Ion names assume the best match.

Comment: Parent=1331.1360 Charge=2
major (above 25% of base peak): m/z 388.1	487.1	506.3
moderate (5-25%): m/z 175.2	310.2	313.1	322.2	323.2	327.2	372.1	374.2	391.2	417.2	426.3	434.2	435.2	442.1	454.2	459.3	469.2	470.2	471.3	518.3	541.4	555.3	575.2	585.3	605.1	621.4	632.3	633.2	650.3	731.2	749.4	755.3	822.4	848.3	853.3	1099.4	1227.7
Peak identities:
* 175.2 = y1 +R
* 506.3 = y4 +PYA
* 621.4 = y5 +D
* 1099.4 = y8 +PYW(diox)
* 1227.7 = y10 +GA
* 388.1 = b4
* 487.1 = b5 +V
* 650.3 = b6 +Y
* 749.4 = b7 +V
* 848.3 = b8 +V
* 391.2 = y3-H2O
* 822.4 = y6-NH3
* 313.1 = b3-H2O
* 469.2 = b5-H2O
* 470.2 = b5-NH3
* 632.3 = b6-H2O
* 633.2 = b6-NH3
* 731.2 = b7-H2O
* 459.3 = a5
Possible identities:
* DTNGVYVVPAFTGLGAPYW(diox)DPYAR, probability 40%
Neutral mass: 2660.257 Da

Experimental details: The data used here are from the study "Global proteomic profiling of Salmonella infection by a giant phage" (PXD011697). The sample originates from Salmonella phage SPN3US. Proteolysis was carried out with trypsin. Instrument of acquisition: Orbitrap Fusion Lumos. Fragment masses are of low resolution, good to about 0.5 m/z.